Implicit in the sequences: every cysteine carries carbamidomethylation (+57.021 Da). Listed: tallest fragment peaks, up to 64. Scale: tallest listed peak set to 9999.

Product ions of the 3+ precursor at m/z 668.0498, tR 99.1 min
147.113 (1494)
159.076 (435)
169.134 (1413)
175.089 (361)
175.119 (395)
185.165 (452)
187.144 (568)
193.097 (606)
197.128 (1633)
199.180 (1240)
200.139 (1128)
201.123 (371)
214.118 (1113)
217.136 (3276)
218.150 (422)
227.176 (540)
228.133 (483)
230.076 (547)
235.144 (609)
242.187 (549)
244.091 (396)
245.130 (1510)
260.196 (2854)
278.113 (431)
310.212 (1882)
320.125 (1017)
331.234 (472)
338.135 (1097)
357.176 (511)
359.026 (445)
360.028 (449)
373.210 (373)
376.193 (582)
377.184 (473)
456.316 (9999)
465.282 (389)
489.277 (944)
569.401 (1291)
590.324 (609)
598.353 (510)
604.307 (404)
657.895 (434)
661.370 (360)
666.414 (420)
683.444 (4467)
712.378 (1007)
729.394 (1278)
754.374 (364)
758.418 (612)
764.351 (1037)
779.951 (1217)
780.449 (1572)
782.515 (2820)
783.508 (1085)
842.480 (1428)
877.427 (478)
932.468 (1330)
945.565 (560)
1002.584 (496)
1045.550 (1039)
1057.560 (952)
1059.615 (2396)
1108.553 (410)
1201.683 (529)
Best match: MLKIENLTGGYVNIPVLK (confidence 99%)
Formula: C92H156N22O25S
Share of listed intensity explained: 66%
Bonds covered: 12 of 17
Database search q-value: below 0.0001
Protein's organism: Streptococcus mutans
Measured neutral mass: 2001.128 Da
Residues whose order the peaks leave open: M1-L2, K3-N6, P15-V16
Labelled peaks:
  147.113 y1
  159.076 int. TG
  169.134 int. PV-CO
  197.128 int. PV
  200.139 int. NL-CO
  214.118 int. VN
  217.136 a2
  228.133 int. NL
  235.144 b4-NH3^2
  242.187 y2-H2O
  244.091 int. EN
  245.130 b2
  260.196 y2
  278.113 int. GGY
  310.212 int. IPV
  357.176 int. IEN
  456.316 y4
  569.401 y5
  666.414 y6-NH3
  683.444 y6
  712.378 b6-NH3
  729.394 b6
  782.515 y7
  842.480 b7
  945.565 y8
  1002.584 y9
  1057.560 b10
  1059.615 y10

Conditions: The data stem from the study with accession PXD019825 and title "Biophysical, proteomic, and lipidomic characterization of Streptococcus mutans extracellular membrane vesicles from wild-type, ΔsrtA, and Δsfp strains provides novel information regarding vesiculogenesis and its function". This one is from Streptococcus mutans serotype C. Bligh and Dyer protein extraction, trypsin/Lys-C digestion, nanoLC on C18 with a 260 min gradient, Q Exactive HF Orbitrap, label-free, data-dependent acquisition. The sample: material: cytoplasmic membrane; medium: Terleckyj defined medium; genotype: srtA deletion. Digestion of the proteins employed trypsin. The spectra were recorded on Q Exactive HF.